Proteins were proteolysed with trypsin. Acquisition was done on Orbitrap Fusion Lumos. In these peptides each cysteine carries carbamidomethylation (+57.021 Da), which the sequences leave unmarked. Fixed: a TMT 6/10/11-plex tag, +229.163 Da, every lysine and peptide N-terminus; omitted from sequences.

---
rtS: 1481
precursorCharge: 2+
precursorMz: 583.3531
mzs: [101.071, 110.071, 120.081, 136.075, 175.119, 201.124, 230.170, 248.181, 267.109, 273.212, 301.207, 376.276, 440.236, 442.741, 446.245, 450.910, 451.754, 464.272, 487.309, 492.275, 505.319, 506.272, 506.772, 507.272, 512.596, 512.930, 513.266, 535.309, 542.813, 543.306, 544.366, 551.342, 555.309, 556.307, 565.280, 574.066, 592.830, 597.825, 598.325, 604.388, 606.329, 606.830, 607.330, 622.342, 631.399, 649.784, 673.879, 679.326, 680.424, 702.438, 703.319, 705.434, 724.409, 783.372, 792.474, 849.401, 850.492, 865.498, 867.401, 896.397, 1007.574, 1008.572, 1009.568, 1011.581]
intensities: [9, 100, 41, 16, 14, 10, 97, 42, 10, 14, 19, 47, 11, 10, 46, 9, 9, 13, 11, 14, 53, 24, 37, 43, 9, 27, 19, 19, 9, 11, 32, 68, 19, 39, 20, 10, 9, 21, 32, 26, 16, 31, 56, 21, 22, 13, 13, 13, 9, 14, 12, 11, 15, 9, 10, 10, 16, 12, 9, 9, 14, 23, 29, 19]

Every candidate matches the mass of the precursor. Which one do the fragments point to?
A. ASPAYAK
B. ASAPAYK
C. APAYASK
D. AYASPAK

Best fit: D
Count the b and y ions that match: 3 for A, 3 for B, 3 for C and 9 for D.

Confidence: very strong
Assigned peaks:
imm(Y) 136.075
tag ion 230.170
a1 273.212
b1 301.207
y1 376.276
b2 464.272
b3 535.309
y3 544.366
b4 622.342
y4 631.399
y5 702.438
y6 865.498